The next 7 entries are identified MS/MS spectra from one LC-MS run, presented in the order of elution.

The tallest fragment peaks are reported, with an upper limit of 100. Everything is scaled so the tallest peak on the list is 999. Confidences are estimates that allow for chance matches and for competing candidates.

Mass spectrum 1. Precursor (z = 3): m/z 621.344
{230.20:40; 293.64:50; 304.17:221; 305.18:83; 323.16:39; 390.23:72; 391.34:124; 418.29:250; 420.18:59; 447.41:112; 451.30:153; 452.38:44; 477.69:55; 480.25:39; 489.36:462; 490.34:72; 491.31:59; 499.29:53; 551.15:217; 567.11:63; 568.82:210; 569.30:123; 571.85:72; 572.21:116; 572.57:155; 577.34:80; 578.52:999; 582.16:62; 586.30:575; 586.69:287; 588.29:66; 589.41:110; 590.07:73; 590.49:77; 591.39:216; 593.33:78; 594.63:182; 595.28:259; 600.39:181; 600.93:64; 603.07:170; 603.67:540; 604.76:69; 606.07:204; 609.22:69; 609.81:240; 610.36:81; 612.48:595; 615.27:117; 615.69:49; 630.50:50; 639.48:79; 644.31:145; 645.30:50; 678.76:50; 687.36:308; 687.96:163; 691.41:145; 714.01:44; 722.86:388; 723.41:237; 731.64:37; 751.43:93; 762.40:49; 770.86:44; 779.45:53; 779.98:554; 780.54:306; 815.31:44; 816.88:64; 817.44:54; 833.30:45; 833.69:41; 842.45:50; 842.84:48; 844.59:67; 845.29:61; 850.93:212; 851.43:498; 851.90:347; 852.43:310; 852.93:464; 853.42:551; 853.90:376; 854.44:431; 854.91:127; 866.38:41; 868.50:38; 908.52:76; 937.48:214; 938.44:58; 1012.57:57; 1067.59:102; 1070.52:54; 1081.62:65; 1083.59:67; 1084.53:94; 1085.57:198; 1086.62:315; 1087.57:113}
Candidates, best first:
* [+304.2071]-IAPPPQPGRPGADRE (99%)
Chemical formula: C75[13C]7H133N23[15N]2O24
Organism: Streptomyces formicae
Fragment matches: 304.17 is y2+, 418.29 is b1+, 489.36 is b2+, 572.57 is b14+++, 586.30 is b3+, 609.81 is b9++, 644.31 is y6+, 645.30 is y6+ isotope, 687.36 is y13++, 722.86 is y14++, 779.98 is b13++, 780.54 is b5+, 908.52 is b6+, 937.48 is y9-NH3+, 938.44 is y9-NH3+ isotope

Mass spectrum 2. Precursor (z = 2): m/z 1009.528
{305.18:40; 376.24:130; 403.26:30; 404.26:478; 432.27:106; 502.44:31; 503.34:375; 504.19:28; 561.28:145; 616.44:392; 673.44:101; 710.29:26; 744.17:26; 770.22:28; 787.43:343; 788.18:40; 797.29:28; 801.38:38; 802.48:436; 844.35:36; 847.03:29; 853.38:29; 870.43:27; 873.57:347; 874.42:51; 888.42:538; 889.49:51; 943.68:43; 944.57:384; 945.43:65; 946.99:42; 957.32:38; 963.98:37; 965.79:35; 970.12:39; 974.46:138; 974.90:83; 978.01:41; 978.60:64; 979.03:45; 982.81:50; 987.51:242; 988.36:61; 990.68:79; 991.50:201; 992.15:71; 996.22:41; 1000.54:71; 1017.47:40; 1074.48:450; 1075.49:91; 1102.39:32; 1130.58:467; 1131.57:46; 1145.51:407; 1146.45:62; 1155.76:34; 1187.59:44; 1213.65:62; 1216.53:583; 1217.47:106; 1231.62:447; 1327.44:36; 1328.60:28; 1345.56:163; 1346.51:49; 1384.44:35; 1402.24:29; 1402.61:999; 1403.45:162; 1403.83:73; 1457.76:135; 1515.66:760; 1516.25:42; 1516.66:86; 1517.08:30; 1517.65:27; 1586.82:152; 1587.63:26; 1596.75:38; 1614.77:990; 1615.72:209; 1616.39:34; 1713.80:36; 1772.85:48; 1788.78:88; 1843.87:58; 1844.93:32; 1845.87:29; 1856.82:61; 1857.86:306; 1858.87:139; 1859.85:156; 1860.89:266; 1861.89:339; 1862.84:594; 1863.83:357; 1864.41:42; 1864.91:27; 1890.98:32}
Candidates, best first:
* [+304.2071]-VVLGEAAGETPEEWAR (99%)
Chemical formula: C83[13C]7H141N21[15N]2O29
Organism: Streptomyces formicae
Fragment matches: 376.24 is a1+, 404.26 is b1+, 432.27 is y3+, 503.34 is b2+, 504.19 is b2+ isotope, 561.28 is y4+, 616.44 is b3+, 673.44 is b4+, 787.43 is y6+, 802.48 is b5+, 870.43 is y7-H2O+, 873.57 is b6+, 874.42 is b6+ isotope, 888.42 is y7+, 889.49 is y7+ isotope, 944.57 is b7+, 945.43 is b7+ isotope, 1017.47 is y8+, 1074.48 is y9+, 1075.49 is y9+ isotope, 1130.58 is b9+, 1131.57 is b9+ isotope, 1145.51 is y10+, 1146.45 is y10+ isotope, 1213.65 is b10-H2O+, 1216.53 is y11+, 1217.47 is y11+ isotope, 1231.62 is b10+, 1345.56 is y12+, 1346.51 is y12+ isotope, 1402.61 is y13+, 1403.45 is y13+ isotope, 1457.76 is b12+, 1515.66 is y14+, 1586.82 is b13+, 1587.63 is b13+ isotope, 1596.75 is y15-H2O+, 1614.77 is y15+, 1615.72 is y15+ isotope, 1772.85 is b14+, 1843.87 is b15+, 1844.93 is b15+ isotope

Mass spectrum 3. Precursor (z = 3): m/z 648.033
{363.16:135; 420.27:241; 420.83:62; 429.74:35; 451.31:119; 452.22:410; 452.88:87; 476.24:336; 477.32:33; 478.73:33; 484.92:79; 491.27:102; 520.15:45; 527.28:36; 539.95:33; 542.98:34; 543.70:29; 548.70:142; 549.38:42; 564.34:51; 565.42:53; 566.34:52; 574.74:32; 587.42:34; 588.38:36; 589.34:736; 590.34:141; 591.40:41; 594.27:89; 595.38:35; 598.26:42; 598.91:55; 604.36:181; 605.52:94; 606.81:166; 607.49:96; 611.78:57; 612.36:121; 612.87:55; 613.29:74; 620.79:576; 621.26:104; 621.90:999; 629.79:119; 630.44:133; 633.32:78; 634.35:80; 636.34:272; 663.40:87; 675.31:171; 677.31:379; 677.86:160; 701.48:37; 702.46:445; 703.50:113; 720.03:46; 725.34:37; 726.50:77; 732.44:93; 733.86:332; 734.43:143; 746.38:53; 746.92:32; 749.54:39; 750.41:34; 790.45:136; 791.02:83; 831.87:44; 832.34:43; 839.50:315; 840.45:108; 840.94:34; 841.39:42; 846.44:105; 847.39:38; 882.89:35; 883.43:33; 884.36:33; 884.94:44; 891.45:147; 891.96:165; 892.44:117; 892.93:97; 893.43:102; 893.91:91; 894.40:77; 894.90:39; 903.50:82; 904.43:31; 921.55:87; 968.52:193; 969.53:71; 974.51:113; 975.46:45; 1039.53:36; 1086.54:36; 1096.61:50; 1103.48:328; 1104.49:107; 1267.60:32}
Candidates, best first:
* [+304.2071]-WLAGNGAEHLLLTSR (99%)
Chemical formula: C81[13C]7H141N23[15N]2O24
Organism: Streptomyces formicae
Fragment matches: 363.16 is y3+, 420.27 is y7++, 476.24 is y4+, 477.32 is y4+ isotope, 491.27 is b1+, 548.70 is y10++, 589.34 is y5+, 590.34 is y5+ isotope, 604.36 is b2+, 605.52 is b2+ isotope, 620.79 is b9++, 634.35 is y12++, 675.31 is b3+, 677.31 is b10++, 702.46 is y6+, 703.50 is y6+ isotope, 726.50 is y14++, 732.44 is b4+, 733.86 is b11++, 790.45 is b12++, 839.50 is y7+, 840.45 is y7+ isotope, 840.94 is b13++, 846.44 is b5+, 847.39 is b5+ isotope, 903.50 is b6+, 904.43 is b6+ isotope, 968.52 is y8+, 969.53 is y8+ isotope, 974.51 is b7+, 975.46 is b7+ isotope, 1039.53 is y9+, 1086.54 is b8-NH3+, 1096.61 is y10+, 1103.48 is b8+, 1104.49 is b8+ isotope, 1267.60 is y12+

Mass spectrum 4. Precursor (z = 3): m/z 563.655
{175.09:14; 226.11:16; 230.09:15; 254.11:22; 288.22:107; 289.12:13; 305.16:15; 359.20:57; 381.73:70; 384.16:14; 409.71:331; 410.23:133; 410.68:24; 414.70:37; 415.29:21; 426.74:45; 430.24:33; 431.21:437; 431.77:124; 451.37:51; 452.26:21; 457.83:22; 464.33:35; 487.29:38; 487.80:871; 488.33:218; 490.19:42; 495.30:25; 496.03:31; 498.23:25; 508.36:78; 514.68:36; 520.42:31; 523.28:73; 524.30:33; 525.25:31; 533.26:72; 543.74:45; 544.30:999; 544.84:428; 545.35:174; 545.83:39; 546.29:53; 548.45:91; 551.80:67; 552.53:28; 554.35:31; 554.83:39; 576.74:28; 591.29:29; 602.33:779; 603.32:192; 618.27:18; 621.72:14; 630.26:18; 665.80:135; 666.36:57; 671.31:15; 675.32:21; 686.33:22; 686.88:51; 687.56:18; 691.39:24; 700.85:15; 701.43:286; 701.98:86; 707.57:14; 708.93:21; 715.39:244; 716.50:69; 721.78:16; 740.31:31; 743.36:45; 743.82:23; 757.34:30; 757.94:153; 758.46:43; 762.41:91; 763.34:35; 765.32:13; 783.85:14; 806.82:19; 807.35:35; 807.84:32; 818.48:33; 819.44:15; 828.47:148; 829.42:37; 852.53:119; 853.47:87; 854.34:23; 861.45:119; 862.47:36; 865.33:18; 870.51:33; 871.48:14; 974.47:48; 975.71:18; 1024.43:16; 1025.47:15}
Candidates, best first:
* [+304.2071]-EADAAVLIGDAALR (99%)
Chemical formula: C67[13C]7H126N18[15N]2O24
Organism: Streptomyces formicae
Fragment matches: 288.22 is y2+, 359.20 is y3+, 414.70 is y8++, 430.24 is y4+, 431.21 is b6++, 464.33 is y9++, 487.29 is b2-H2O+, 487.80 is b7++, 544.30 is b8++, 545.35 is y5+, 602.33 is y6+, 603.32 is y6+ isotope, 665.80 is b11++, 691.39 is b4+, 701.43 is b12++, 715.39 is y7+, 716.50 is y7+ isotope, 757.94 is b13++, 762.41 is b5+, 763.34 is b5+ isotope, 828.47 is y8+, 829.42 is y8+ isotope, 861.45 is b6+, 862.47 is b6+ isotope, 974.47 is b7+

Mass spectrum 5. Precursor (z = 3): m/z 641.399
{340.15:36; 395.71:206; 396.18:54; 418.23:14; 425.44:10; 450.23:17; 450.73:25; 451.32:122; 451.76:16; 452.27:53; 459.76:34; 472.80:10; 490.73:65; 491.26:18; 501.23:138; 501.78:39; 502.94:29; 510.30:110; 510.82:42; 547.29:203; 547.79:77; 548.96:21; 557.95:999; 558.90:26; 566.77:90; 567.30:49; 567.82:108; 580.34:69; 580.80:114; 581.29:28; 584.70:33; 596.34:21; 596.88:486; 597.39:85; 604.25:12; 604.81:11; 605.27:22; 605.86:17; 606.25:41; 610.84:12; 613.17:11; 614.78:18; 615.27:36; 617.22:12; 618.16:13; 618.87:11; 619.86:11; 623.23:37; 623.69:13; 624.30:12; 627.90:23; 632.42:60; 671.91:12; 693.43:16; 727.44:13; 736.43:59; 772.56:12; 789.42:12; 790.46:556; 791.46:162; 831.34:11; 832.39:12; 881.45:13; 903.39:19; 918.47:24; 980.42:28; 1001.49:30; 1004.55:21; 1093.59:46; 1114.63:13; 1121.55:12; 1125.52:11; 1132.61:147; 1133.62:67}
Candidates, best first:
* [+304.2071]-LSVGGTVTLPLEK[+304.2071] (99%)
Chemical formula: C75[13C]14H154N16[15N]4O25
Organism: Streptomyces formicae
Fragment matches: 395.71 is y4++, 450.73 is b7-H2O++, 451.32 is y1+, 459.76 is b7++, 501.23 is b8-H2O++, 510.30 is b8++, 557.95 is b9-H2O++, 566.77 is b9++, 580.34 is y2+, 615.27 is b10++, 736.43 is b12++, 790.46 is y4+, 791.46 is y4+ isotope, 918.47 is b7+, 1004.55 is y6+, 1132.61 is b9+, 1133.62 is b9+ isotope

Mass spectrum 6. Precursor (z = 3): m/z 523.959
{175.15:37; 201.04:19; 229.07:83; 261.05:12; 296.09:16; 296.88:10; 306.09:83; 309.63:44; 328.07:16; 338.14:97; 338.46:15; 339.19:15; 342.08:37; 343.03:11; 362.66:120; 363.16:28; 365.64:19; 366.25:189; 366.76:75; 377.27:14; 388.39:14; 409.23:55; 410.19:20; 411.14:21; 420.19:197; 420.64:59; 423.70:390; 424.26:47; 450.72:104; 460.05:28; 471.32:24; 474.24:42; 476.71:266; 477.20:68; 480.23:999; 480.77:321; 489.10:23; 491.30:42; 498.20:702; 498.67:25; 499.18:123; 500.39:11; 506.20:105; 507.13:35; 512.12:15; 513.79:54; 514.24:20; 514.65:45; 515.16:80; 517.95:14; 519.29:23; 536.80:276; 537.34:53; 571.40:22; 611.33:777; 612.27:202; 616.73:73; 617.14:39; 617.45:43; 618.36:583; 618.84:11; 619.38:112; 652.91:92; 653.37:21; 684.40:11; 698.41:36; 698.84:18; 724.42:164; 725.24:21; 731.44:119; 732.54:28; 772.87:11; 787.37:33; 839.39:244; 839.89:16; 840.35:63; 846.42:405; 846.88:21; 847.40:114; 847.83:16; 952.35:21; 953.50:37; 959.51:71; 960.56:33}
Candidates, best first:
* [+304.2071]-DVVIDLIC[+57.0215]YR (99%)
Chemical formula: C64[13C]7H117N15[15N]2O20S
Fragment matches: 175.15 is y1+, 306.09 is y4++, 338.14 is y2+, 362.66 is y5++, 366.25 is b4++, 420.19 is b1+ or y6++, 423.70 is b5++, 476.71 is y7++, 480.77 is b6++, 491.30 is a2+, 498.20 is y3+, 519.29 is b2+, 536.80 is b7++, 611.33 is y4+, 612.27 is y4+ isotope, 618.36 is b3+, 698.41 is b9++, 724.42 is y5+, 725.24 is y5+ isotope, 731.44 is b4+, 732.54 is b4+ isotope, 839.39 is y6+, 846.42 is b5+, 959.51 is b6+, 960.56 is b6+ isotope

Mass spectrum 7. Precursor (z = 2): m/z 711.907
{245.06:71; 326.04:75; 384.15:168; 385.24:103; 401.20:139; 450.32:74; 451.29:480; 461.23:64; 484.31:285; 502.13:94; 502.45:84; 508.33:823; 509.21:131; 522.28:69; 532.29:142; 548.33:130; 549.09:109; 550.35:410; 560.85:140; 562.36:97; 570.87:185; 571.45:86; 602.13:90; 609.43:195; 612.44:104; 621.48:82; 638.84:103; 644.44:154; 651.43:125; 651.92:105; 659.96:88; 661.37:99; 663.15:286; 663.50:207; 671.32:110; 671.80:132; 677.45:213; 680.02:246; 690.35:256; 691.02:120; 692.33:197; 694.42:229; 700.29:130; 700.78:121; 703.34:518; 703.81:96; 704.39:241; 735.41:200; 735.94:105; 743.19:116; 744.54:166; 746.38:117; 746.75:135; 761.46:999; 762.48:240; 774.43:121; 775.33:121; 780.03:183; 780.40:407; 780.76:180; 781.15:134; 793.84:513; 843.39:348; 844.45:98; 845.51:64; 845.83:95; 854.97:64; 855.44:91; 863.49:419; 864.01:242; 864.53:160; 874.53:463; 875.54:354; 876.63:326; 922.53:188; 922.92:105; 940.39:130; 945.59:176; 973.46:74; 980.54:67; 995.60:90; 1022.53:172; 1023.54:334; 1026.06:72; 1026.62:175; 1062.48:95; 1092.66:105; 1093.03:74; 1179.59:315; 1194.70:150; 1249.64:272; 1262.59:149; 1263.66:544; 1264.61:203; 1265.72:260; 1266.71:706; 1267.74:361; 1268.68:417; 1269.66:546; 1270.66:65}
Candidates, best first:
* [+304.2071]-GWTLLFPER (90%)
Chemical formula: C62[13C]7H104N14[15N]2O16
Organism: Streptomyces formicae
Fragment matches: 384.15 is y3-NH3+, 401.20 is y3+, 522.28 is y8-H2O++, 548.33 is b2+ or y4+, 621.48 is a3+, 661.37 is y5+, 703.34 is prec-H2O++, 744.54 is b4-H2O+, 774.43 is y6+, 1022.53 is b6+

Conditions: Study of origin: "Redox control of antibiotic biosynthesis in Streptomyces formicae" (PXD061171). The specimen is from Streptomyces formicae. Recorded for this sample: material: whole-cell biomass; medium: SFM agar; time: 5 days growth. Proteolysis was carried out with trypsin. Acquisition details: instrument Orbitrap Eclipse, fragmentation CID. Fragment masses are of low resolution, good to about 0.5 m/z.